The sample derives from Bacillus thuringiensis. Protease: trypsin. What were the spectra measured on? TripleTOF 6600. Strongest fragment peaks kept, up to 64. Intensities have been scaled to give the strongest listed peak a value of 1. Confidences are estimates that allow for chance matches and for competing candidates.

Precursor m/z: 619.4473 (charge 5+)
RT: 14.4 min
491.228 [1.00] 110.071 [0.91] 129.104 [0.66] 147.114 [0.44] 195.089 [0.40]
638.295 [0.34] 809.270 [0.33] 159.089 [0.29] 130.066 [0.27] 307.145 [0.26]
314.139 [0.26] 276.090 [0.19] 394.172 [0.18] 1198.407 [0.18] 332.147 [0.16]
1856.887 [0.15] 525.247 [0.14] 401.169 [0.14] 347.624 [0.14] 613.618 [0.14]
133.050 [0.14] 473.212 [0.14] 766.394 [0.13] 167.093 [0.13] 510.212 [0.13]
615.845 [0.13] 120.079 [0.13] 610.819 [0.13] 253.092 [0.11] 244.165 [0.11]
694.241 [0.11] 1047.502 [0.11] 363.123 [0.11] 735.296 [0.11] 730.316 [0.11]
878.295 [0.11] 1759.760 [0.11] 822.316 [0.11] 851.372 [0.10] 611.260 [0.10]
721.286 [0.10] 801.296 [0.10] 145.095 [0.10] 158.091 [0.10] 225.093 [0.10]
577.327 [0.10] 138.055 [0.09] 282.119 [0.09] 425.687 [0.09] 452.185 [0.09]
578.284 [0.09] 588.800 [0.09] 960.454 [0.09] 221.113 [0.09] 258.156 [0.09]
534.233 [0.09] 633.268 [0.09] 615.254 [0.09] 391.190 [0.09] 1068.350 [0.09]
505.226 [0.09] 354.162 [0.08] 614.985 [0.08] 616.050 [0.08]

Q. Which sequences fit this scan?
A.
1. HGHSC[Carbamidomethyl]DDSWDHGKDC[Carbamidomethyl]HDSGHKFPSC[Carbamidomethyl]K | 99%

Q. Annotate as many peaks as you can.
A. 147.11 [y1+]; 307.15 [y2+]; 394.17 [y3+]; 491.23 [y4+]; 638.30 [y5+]; 766.39 [y6+]; 960.45 [y8+]; 1047.50 [y9+]; 730.32 [y12++]; 1759.76 [y15+]; 195.09 [b2+]; 332.15 [b3+]; 694.24 [b6+]; 347.62 [b6++]; 809.27 [b7+]; 129.10 [y1-H2O+]; 473.21 [y4-H2O+]; 314.14 [b3-H2O+]; 401.17 [b4-H2O+]; 878.30 [b8-H2O+]; 167.09 [a2+]; 615.85 [p-H2O^5]; 616.05 [p-NH3^5]; 253.09 [int DH]; 282.12 [int GHS]; 110.07 [Imm-H]; 120.08 [Imm-F]; 159.09 [Imm-W]